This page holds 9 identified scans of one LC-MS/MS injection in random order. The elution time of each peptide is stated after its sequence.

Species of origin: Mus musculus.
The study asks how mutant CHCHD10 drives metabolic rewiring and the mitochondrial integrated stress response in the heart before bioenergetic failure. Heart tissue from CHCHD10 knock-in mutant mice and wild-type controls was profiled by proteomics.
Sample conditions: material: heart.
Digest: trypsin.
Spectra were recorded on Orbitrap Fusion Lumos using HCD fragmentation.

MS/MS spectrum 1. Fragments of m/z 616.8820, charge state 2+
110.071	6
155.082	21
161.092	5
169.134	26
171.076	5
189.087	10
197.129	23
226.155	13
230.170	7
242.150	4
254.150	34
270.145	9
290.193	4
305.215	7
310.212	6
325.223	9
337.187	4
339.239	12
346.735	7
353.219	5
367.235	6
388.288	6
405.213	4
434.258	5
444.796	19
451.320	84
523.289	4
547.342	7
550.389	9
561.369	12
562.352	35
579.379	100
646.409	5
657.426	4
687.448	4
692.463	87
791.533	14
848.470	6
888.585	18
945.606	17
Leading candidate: TSVGPVIQK(+304.21), confident, 99%
Fragment assignments: 579.379 [y2]; 692.463 [y3]; 451.320 [y1]; 562.352 [y2-NH3]; 254.150 [VGP internal]; 169.134 [PV-CO internal]; 197.129 [PV internal]; 155.082 [GP internal]; 444.796 [y5++]; 888.585 [y5]; 945.606 [y6]; 791.533 [y4]; 561.369 [y2-H2O]; 189.087 [b2]; 270.145 [b3-H2O]; 305.215 [whole tag]; 367.235 [GPVI internal]; 310.212 [PVI internal]; 161.092 [a2]; 353.219 [VGPV internal]; 171.076 [b2-H2O]; 242.150 [IQ internal]; 523.289 [b6-H2O]
Elution time: 33.8 minutes

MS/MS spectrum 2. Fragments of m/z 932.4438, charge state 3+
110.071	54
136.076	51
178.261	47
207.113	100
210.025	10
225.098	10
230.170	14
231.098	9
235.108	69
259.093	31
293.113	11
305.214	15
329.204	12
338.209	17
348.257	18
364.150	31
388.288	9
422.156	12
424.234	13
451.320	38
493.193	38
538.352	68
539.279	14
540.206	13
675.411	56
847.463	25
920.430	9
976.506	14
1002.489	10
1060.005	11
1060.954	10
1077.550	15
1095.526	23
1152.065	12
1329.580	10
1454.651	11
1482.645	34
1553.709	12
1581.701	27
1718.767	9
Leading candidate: AYEEIADEERFEVHTEGDHSK(+304.21), confident, 99%
Fragment assignments: 207.113 [a2]; 235.108 [b2]; 538.352 [y2]; 675.411 [y3]; 110.071 [imm(H)]; 136.076 [imm(Y)]; 451.320 [y1]; 493.193 [b4]; 1482.645 [b12]; 259.093 [EE internal]; 364.150 [b3]; 1581.701 [b13]; 847.463 [y5]; 1095.526 [y16++]; 338.209 [y3++]; 305.214 [whole tag]; 1077.550 [y7]; 976.506 [y6]; 539.279 [y7++]; 424.234 [y5++]; 329.204 [y3-H2O++]; 422.156 [YEE internal]; 1553.709 [a13]; 1152.065 [y17++]; 293.113 [YE internal]; 1454.651 [a12]; 1060.005 [y15++]; 1002.489 [y14++]; 1060.954 [b18++]; 225.098 [HS internal]; 231.098 [TE internal]; 1718.767 [b14]
Elution time: 34.3 minutes

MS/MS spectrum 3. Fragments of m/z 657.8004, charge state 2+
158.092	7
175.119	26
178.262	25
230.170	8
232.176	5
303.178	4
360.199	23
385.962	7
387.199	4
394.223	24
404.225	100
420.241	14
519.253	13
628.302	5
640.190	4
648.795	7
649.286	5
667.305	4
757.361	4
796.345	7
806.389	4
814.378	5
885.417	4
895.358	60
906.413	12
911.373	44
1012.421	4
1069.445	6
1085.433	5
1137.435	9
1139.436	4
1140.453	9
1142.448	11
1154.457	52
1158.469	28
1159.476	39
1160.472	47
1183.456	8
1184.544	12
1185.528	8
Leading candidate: (+304.21)-N(+0.98)SC(+57.02)EDTGAR, confident, 99%
Fragment assignments: 404.225 [y4]; 895.358 [y8]; 911.373 [b5]; 175.119 [y1]; 420.241 [b1]; 519.253 [y5]; 796.345 [b4]; 648.795 [precursor-H2O++]; 158.092 [y1-NH3]; 1069.445 [b7]; 649.286 [precursor-NH3++]; 303.178 [y3]; 387.199 [y4-NH3]; 667.305 [b3]; 1012.421 [b6]
Elution time: 9.8 minutes

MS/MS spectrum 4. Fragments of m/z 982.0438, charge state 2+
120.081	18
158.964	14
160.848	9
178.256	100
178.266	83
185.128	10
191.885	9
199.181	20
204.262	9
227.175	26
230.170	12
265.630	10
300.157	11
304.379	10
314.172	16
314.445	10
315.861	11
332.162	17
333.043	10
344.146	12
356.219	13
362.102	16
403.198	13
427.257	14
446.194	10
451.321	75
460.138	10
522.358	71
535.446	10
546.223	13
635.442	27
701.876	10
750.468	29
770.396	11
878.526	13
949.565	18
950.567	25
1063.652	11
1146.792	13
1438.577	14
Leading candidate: LLEALDDMLAQDIAK(+304.21), confident, 99%
Fragment assignments: 451.321 [y1]; 522.358 [y2]; 750.468 [y4]; 635.442 [y3]; 227.175 [b2]; 199.181 [a2]; 949.565 [y6]; 314.172 [LEA internal]; 362.102 [DDM internal]; 427.257 [b4]; 878.526 [y5]; 356.219 [b3]; 344.146 [LDD internal]; 770.396 [b7]; 300.157 [ALD internal]
Elution time: 99.1 minutes

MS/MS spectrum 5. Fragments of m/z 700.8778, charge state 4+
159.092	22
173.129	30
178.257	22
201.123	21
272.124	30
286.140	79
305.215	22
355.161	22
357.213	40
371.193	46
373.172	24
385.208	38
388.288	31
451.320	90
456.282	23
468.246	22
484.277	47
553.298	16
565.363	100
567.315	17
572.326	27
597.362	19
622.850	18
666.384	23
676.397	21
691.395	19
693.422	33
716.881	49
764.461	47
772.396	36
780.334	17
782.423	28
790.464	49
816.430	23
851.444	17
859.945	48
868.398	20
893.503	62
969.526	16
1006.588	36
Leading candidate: IGDVVLSIDGISAQGMTHLEAQNK(+304.21), confident, 99%
Fragment assignments: 565.363 [y2]; 451.320 [y1]; 286.140 [b3]; 893.503 [y5]; 716.881 [y10++]; 859.945 [y13++]; 764.461 [y4]; 484.277 [b5]; 371.193 [GDVV internal]; 357.213 [a4]; 385.208 [b4]; 772.396 [y11-NH3++]; 1006.588 [y6]; 693.422 [y3]; 272.124 [GDV internal]; 173.129 [LS-CO internal]; 572.326 [y7++]; 373.172 [SIDG internal]; 456.282 [a5]; 666.384 [b7-H2O]; 816.430 [y12++]; 305.215 [whole tag]; 676.397 [y3-NH3]; 201.123 [LS internal]; 597.362 [b6]; 622.850 [y8++]; 969.526 [b10]
Elution time: 81.4 minutes

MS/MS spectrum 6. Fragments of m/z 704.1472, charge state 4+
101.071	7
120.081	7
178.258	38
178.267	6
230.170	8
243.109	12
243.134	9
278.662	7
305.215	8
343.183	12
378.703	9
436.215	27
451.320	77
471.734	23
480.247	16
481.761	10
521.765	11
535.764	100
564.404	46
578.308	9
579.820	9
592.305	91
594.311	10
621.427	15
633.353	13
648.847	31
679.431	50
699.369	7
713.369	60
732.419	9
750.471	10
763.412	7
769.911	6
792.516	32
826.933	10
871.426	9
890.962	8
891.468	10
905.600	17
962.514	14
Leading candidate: (+304.21)-GGHEADAQILELNQQLLDLK(+304.21), confident, 99%
Fragment assignments: 535.764 [b8++]; 592.305 [b9++]; 451.320 [y1]; 713.369 [b11++]; 679.431 [y3]; 564.404 [y2]; 792.516 [y4]; 648.847 [b10++]; 436.215 [b6++]; 471.734 [b7++]; 905.600 [y5]; 343.183 [b4++]; 243.109 [NQ internal]; 891.468 [b14++ 13C]; 826.933 [b13++]; 378.703 [b5++]; 243.134 [LE internal]; 871.426 [b6]; 305.215 [whole tag]; 890.962 [b14++]; 101.071 [imm(Q)]; 278.662 [b3++]; 769.911 [b12++]
Elution time: 91.0 minutes

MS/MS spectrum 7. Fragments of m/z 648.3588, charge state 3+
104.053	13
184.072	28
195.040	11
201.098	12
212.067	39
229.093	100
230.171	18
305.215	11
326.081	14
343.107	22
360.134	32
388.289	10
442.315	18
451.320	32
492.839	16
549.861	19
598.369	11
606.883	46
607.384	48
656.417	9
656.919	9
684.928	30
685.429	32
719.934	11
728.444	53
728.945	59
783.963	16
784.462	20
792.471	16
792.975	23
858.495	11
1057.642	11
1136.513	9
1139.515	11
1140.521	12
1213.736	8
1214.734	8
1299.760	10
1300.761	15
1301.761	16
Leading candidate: NNMQSGVNNTK(+304.21)K(+304.21), confident, 99%
Fragment assignments: 229.093 [b2]; 728.945 [y8++ 13C]; 728.444 [y8++]; 607.384 [y5++ 13C]; 606.883 [y5++]; 212.067 [b2-NH3]; 451.320 [y1]; 685.429 [y7++ 13C]; 360.134 [b3]; 684.928 [y7++]; 792.975 [y9++ 13C]; 343.107 [b3-NH3]; 784.462 [y9-NH3++ 13C]; 549.861 [y4++]; 442.315 [y2++]; 792.471 [y9++]; 783.963 [y9-NH3++]; 492.839 [y3++]; 104.053 [imm(M)]; 201.098 [a2]; 598.369 [y5-NH3++]; 305.215 [whole tag]; 719.934 [y8-NH3++]; 656.919 [y6++ 13C]; 656.417 [y6++]
Elution time: 16.0 minutes

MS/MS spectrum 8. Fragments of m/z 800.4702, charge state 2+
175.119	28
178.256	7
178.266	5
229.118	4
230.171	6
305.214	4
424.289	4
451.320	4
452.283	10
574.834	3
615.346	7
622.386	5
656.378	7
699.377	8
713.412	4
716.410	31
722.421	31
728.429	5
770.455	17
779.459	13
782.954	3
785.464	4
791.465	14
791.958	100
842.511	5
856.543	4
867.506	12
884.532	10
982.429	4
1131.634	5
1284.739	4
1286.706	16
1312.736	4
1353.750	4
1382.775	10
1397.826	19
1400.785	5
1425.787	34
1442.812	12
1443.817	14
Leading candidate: (+304.21)-FYLRPPSFLR, confident, 99%
Fragment assignments: 791.958 [precursor-NH3++]; 716.410 [y6]; 175.119 [y1]; 791.465 [precursor-H2O++]; 867.506 [b4-NH3]; 884.532 [b4]; 452.283 [b1]; 699.377 [y6-NH3]; 615.346 [b2]; 1131.634 [y9-NH3]; 728.429 [b3]; 713.412 [b9++]; 1312.736 [b8]; 856.543 [a4]; 305.214 [whole tag]; 424.289 [a1]; 1284.739 [a8]; 574.834 [y9++]
Elution time: 78.0 minutes

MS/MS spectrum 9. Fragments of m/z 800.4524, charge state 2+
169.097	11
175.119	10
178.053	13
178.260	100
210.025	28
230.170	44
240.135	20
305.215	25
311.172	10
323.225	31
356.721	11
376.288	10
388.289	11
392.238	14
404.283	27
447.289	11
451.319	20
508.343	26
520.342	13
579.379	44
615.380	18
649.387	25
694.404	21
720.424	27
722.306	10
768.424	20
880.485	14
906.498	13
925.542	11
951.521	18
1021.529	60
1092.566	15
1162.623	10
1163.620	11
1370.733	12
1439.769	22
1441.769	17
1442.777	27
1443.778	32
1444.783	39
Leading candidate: SK(+304.21)EAWDAGK(+304.21), confident, 99%
Fragment assignments: 1021.529 [b6]; 579.379 [y3]; 720.424 [b4]; 508.343 [y2]; 649.387 [b3]; 305.215 [whole tag]; 694.404 [y4]; 451.319 [y1]; 951.521 [y6]; 1092.566 [b7]; 880.485 [y5]; 906.498 [b5]; 520.342 [b2]
Elution time: 28.5 minutes